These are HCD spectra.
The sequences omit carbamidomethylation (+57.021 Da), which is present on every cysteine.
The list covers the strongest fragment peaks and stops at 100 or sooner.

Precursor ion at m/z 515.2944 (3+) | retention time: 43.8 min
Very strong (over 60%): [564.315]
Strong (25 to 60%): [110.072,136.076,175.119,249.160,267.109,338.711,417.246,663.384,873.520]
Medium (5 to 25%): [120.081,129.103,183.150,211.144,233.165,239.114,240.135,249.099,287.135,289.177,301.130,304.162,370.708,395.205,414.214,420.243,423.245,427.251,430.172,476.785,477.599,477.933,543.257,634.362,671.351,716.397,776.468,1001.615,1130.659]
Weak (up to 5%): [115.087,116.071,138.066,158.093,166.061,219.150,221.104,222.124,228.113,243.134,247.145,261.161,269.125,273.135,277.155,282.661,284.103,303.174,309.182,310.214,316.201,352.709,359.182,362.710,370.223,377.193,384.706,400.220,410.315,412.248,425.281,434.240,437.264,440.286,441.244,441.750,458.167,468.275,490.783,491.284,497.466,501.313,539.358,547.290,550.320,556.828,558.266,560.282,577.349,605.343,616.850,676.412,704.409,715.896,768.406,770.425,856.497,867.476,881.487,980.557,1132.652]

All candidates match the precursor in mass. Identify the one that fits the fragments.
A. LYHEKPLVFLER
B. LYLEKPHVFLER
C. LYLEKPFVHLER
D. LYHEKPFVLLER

A, peptide LYHEKPLVFLER. The matched b and y ions number 24 for A, 13 for B, 7 for C and 18 for D.

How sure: 0.99
Fragment ions: immonium H at 110.072 | immonium F at 120.081 | immonium Y at 136.076 | y1-NH3+ at 158.093 | y1+ at 175.119 | PL-CO internal at 183.150 | PL internal at 211.144 | VF-CO internal at 219.150 | FL-CO internal at 233.165 | HE-CO internal at 239.114 | LE internal at 243.134 | VF internal at 247.145 | HE-H2O internal at 249.099 | a2+ at 249.160 | FL internal at 261.161 | HE internal at 267.109 | YH-CO internal at 273.135 | b2+ at 277.155 | y4++ at 282.661 | y2-NH3+ at 287.135 | YH internal at 301.130 | y2+ at 304.162 | PLV internal at 310.214 | HEK-H2O internal at 377.193 | b6++ at 384.706 | HEK internal at 395.205 | y3-NH3+ at 400.220 | b3+ at 414.214 | y3+ at 417.246 | y10+++ at 423.245 | YHE internal at 430.172 | y7++ at 437.264 | b7++ at 441.244 | y11+++ at 477.599 | y11+++ 13C at 477.933 | b8++ at 490.783 | b8++ 13C at 491.284 | y8++ at 501.313 | b4+ at 543.257 | y4-NH3+ at 547.290 | y9-H2O++ at 556.828 | YHEK internal at 558.266 | y4+ at 564.315 | y10++ at 634.362 | y5+ at 663.384 | b5+ at 671.351 | y11++ at 715.896 | b6+ at 768.406 | y6+ at 776.468 | y7-NH3+ at 856.497 | y7+ at 873.520 | b7+ at 881.487 | b8+ at 980.557 | y8+ at 1001.615 | y9+ at 1130.659